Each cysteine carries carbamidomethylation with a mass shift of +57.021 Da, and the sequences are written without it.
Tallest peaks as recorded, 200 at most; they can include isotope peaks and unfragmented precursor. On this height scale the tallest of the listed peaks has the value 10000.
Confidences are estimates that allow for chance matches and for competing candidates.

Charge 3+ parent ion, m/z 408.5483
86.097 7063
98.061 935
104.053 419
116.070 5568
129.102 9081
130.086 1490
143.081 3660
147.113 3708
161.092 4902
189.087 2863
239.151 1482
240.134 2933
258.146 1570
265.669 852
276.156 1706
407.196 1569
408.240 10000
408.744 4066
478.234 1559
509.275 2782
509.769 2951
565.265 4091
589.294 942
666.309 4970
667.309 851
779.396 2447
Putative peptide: STQKITSAMEK
Match confidence: 99%
Calculated monoisotopic mass: 1222.6227 Da | Precursor error: +0.3 ppm | Matched intensity: 62% | Backbone bonds with an ion: 7 of 10 | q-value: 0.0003 | Species: Pseudomonas putida | Neutral mass: 1222.623 Da
Matched peaks: 147.113 y1, 276.156 y2, 478.234 y4, 565.265 y5, 666.309 y6, 779.396 y7, 189.087 b2, 129.102 y1-H2O, 130.086 y1-NH3, 258.146 y2-H2O, 509.275 y9-H2O^2, 509.769 y9-NH3^2, 161.092 a2, 86.097 immonium L/I, 104.053 immonium M, 667.309 y6 iso1

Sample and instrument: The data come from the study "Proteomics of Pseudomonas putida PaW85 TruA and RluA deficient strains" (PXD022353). The analysed material came from Pseudomonas putida KT2440. Sample conditions: strain: PaW85 (KT2440 isogenic); material: whole cells; genotype: wild type; medium: M9 glucose + casamino acids; time: mid-log phase. The digesting enzyme was trypsin. Spectra from LTQ Orbitrap XL.